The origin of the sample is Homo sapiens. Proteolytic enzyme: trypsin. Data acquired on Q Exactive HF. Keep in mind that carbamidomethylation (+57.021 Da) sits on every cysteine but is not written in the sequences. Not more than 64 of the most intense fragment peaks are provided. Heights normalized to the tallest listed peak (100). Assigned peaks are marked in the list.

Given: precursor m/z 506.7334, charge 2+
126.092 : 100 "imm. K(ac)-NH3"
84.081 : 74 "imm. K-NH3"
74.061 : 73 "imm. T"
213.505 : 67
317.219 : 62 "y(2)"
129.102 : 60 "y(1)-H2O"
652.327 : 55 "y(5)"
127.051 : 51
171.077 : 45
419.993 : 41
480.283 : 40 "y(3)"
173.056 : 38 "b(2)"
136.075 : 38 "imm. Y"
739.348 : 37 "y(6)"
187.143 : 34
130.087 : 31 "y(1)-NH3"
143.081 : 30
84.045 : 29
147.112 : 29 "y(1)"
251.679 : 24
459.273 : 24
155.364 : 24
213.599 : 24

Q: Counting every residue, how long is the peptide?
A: 9 amino acid residues.

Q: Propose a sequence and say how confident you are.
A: GDTSGDYK(ac)K
Assignment confidence: 99%

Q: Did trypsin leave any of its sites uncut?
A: None present.

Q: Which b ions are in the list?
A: b2.

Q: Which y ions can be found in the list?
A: y1, y2, y3, y5 and y6.

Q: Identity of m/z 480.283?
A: The peak at m/z 480.283 is the ion y(3), which here means the last 3 residues (YKK), charge 1+.